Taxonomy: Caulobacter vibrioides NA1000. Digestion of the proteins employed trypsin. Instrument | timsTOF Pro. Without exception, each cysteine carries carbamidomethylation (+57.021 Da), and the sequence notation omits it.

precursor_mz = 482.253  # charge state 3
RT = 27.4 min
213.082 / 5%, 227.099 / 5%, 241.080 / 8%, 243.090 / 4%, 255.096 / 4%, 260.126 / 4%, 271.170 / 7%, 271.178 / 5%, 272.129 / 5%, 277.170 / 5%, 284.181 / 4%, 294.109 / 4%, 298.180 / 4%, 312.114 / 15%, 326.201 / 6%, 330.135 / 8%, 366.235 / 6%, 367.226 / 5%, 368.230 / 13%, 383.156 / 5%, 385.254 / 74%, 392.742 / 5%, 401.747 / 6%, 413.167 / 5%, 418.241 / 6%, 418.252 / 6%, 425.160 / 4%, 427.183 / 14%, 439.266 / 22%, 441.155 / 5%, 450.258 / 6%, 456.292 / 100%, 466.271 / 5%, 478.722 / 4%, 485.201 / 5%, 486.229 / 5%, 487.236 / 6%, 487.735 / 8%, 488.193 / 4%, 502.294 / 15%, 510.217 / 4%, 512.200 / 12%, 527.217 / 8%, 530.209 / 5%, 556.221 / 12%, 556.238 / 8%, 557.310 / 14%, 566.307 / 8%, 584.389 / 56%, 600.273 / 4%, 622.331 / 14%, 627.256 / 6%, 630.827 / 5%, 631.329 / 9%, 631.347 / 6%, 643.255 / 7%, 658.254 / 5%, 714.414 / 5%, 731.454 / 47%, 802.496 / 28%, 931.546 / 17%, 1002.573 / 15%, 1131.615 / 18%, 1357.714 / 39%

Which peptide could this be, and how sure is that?
SPEEAEAFKAPIR
Chance of being right: 0.99

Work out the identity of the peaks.
271.178	y2-17
284.181	y5-17^2
366.235	y6^2
368.230	y3-17
385.254	y3
401.747	y7^2
425.160	b4-18
427.183	int. PEEA
439.266	y4-17
456.292	y4
466.271	y8^2
486.229	b9-18^2
556.221	int. PEEAE
557.310	y10-18^2
566.307	y10^2
584.389	y5
622.331	y11-17^2
630.827	y11^2
643.255	b6
731.454	y6
802.496	y7
931.546	y8
1002.573	y9
1131.615	y10
1357.714	y12

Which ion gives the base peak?
The annotation at m/z 456.292 is y4, which stands for the last 4 residues (APIR), charge 1+.

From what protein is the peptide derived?
Methylcrotonyl-CoA carboxylase carboxyl transferase subunit (CCNA_02252, A0A0H3CBL1), residues 465 to 477.

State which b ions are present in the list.
b6.

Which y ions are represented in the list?
y3, y4, y5, y6, y7, y8, y9, y10, y11 and y12.